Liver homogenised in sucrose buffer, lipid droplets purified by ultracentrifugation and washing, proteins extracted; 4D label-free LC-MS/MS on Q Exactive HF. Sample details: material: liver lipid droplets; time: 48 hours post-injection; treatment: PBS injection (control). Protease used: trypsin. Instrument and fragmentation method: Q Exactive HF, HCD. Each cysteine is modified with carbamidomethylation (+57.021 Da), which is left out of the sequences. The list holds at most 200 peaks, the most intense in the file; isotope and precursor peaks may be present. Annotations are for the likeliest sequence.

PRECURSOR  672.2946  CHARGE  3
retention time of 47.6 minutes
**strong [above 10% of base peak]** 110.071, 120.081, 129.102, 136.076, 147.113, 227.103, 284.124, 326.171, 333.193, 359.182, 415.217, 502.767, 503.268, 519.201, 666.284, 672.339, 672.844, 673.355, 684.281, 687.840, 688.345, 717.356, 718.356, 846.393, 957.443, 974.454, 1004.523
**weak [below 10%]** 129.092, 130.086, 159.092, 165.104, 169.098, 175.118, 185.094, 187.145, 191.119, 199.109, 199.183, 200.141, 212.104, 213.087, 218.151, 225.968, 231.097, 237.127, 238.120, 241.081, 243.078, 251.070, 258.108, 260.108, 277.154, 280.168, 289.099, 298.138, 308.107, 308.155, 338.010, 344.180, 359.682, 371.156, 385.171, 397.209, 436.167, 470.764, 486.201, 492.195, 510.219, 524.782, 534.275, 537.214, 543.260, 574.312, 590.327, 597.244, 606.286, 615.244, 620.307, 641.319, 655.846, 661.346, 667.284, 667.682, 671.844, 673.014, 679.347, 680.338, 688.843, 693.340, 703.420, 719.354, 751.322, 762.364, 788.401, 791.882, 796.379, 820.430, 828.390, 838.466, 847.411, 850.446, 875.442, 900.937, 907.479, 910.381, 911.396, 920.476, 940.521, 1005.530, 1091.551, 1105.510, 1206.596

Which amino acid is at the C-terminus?
K = lysine.

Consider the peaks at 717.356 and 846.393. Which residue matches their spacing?
gap=129.037; residue=glutamate (E); residue mass=129.043

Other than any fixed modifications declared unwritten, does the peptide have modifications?
No, there is none to report.

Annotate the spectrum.
120.08,immonium F
129.10,y1-H2O
130.09,y1-NH3
147.11,y1
159.09,immonium W
308.11,b2
333.19,y2
359.18,y6++
359.68,y6++ 13C
385.17,int EPSA
436.17,b3
486.20,int PEMQ
519.20,b4-H2O
537.21,b4
615.24,int PEMQE
620.31,y5
666.28,precursor-H2O+++
684.28,b5
717.36,y6
718.36,y6 13C
719.35,y6 13C2
828.39,y7-H2O
846.39,y7
910.38,b7
974.45,y8
1105.51,y9

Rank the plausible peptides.
FCQTFPEMQEPSAEWK [confident, 99%]

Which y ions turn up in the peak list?
y1, y2, y5, y6, y7, y8 and y9.